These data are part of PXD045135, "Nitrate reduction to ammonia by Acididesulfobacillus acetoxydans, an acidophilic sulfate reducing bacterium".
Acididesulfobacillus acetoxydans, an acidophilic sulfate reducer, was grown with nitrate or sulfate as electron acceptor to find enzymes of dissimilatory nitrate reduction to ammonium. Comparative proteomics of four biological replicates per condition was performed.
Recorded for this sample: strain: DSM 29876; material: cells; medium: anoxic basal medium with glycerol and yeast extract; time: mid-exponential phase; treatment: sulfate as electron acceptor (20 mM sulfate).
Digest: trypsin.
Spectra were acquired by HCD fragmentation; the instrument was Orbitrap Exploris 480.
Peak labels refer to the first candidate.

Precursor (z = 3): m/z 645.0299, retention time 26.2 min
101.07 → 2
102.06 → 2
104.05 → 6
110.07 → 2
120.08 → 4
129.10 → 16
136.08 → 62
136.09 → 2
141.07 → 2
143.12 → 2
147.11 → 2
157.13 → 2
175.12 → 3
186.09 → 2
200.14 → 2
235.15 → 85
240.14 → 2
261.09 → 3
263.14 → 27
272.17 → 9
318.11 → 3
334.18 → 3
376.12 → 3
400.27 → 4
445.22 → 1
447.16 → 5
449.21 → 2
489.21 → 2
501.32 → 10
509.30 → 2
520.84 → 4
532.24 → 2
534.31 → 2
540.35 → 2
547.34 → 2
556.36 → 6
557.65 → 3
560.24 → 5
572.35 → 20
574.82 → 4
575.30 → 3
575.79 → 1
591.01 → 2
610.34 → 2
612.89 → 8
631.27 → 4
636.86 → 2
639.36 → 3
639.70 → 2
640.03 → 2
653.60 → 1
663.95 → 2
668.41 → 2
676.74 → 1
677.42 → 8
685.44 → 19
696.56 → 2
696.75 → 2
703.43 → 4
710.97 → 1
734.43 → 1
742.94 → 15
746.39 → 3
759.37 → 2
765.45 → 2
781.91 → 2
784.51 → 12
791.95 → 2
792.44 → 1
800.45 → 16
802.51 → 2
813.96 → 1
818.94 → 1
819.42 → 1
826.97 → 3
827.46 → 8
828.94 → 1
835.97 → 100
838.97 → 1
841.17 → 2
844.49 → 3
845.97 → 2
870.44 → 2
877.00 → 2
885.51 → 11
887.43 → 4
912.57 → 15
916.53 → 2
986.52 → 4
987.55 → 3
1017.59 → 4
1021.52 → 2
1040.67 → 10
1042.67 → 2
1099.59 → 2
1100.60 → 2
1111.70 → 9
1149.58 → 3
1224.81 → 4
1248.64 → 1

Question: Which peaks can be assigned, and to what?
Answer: 101.07 imm. Q, 102.06 imm. E, 104.05 imm. M, 136.08 imm. Y, 175.12 y1, 200.14 AK internal, 235.15 a2, 261.09 ME internal, 263.14 b2, 272.17 y2, 318.11 ADM internal, 334.18 b3, 376.12 DME internal, 400.27 y3, 447.16 ADME internal, 449.21 b4, 501.32 y4, 520.84 y9^2+, 556.36 y10^2+, 557.65 y15^3+, 572.35 y5, 612.89 y11^2+, 639.36 p-NH3^3+, 668.41 y6-NH3, 677.42 y12^2+, 685.44 y6, 734.43 y13-NH3^2+, 742.94 y13^2+, 784.51 y7, 800.45 y14^2+, 826.97 y15-H2O^2+, 827.46 y15-NH3^2+, 835.97 y15^2+, 877.00 y16-NH3^2+, 885.51 y16^2+, 912.57 y8, 1021.52 b9, 1040.67 y9, 1111.70 y10, 1248.64 b11

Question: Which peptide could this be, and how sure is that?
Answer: YVADMELAKQVLATKPR (confident)